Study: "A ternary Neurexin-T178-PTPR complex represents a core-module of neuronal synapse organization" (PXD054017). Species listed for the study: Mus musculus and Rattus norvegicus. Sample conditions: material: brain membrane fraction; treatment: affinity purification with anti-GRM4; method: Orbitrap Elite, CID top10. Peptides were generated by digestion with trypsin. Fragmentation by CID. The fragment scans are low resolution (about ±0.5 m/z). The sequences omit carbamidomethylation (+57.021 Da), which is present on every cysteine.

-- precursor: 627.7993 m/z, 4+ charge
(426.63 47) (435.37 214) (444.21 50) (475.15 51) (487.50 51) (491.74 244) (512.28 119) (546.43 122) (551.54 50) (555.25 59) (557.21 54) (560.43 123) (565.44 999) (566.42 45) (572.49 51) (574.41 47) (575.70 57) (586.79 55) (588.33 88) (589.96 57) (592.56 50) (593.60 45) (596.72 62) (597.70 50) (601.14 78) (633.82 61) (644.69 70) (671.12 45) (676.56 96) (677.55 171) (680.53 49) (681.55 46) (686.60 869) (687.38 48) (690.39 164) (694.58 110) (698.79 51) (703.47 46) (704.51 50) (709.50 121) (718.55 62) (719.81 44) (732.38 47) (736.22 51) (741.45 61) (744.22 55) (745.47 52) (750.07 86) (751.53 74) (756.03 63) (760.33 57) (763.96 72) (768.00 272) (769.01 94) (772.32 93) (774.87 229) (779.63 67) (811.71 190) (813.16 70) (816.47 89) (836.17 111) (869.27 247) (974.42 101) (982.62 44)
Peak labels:
mz,ion
572.49,y_5+
709.50,y_6+ +H
982.62,y_8+ +IC
491.74,y_8++
565.44,y_9++ +F
686.60,y_11++ +EI
768.00,y_12++ +Y
774.87,y_19+++
772.32,b_7+
974.42,b_9+ +DS
690.39,b_12++ +YEI
677.55,y_11-H2O++
560.43,b_10-H2O++
435.37,y_7++ or b_8-H2O++
811.71,y_13++ or b_14-H2O++
Sequence: ADAKQEEDSYEIFICHANVIR
Match confidence: 99%
Elemental formula: C108H166N30O37S | Calculated mass: 2507.1751 Da | Error: -2.8 ppm | Intensity explained: 54% | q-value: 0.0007 | Protein: Serine/threonine-protein phosphatase PGAM5, mitochondrial (Pgam5, Q562B5) | Location: 214-234 | Organism: Rattus norvegicus | Neutral mass: 2507.168 Da | Stretches of unproven order: A1-D2, A3-E7, D8-S9, E11-I12, I14-C15, A17-R21